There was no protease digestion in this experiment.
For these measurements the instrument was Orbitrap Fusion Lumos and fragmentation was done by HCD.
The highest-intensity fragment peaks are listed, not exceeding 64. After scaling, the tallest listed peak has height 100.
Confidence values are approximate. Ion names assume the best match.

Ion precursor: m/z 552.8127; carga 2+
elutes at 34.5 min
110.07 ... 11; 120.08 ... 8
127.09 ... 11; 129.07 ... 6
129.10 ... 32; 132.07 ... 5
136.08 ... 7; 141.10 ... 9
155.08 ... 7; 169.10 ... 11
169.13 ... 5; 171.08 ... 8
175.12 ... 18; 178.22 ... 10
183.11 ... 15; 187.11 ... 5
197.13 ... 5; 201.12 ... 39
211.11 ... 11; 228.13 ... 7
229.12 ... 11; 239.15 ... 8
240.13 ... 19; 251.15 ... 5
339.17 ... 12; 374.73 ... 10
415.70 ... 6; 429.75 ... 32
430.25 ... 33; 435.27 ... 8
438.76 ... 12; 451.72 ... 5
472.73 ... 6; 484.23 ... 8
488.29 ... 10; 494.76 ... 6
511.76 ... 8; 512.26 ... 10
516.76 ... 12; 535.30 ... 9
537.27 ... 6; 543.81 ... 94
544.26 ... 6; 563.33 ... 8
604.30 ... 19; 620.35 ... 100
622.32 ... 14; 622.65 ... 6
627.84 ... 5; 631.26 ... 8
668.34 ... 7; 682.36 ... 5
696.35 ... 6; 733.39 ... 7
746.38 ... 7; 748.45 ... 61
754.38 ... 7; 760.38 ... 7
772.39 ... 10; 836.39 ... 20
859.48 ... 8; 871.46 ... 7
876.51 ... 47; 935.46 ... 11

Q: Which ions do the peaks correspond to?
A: y_1 +R at 175.12 | y_3 +FL at 435.27 | y_4 +Q at 563.33 | y_5 +G at 620.35 | y_6 +K at 748.45 | y_6(2+) at 374.73 | y_7 +Q at 876.51 | y_7(2+) at 438.76 | y_8(2+) +V at 488.29 | b_2 +EV at 229.12 | y_7-NH3 at 859.48 | y_7-NH3(2+) at 430.25 | b_2-H2O at 211.11 | b_3-H2O at 339.17 | a_2 at 201.12 | precursor-H2O(2+) at 543.81 | VQ internal at 228.13 | imm. F at 120.08

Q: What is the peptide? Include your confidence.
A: EVQKGQFLR
Estimated probability: 99%

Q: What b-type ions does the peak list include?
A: b2.

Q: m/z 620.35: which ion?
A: m/z 620.35 is y_5: the last 5 residues (GQFLR), charge 1+.

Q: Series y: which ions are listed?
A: y1, y3, y4, y5, y6, y7 and y8.

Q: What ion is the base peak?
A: The peak at m/z 620.35 is assigned to y_5, which represents the last 5 residues (GQFLR), charge 1+.